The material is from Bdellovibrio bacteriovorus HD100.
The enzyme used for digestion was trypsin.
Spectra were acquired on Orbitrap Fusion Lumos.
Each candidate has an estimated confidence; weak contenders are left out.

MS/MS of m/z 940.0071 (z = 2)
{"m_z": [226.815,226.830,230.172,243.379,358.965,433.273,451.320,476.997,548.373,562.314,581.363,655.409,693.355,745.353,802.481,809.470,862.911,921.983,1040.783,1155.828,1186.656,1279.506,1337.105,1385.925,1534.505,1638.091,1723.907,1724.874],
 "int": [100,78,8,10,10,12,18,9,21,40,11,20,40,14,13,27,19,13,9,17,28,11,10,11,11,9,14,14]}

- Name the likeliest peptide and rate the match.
  [TMTpro]-QEMPWTFGFK[TMTpro]
Probability: 99%

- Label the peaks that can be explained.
  451.320 [y1], 655.409 [y3], 802.481 [y4], 1186.656 [y7], 433.273 [b1], 562.314 [b2], 693.355 [b3], 581.363 [y2-NH3]

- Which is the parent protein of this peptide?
  Serine aminopeptidase S33 domain-containing protein (Bd0878, Q6MPH6), residues 456 to 465.

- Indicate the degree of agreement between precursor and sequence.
  m/z calculated: 940.0070. Resulting error: +0.1 ppm.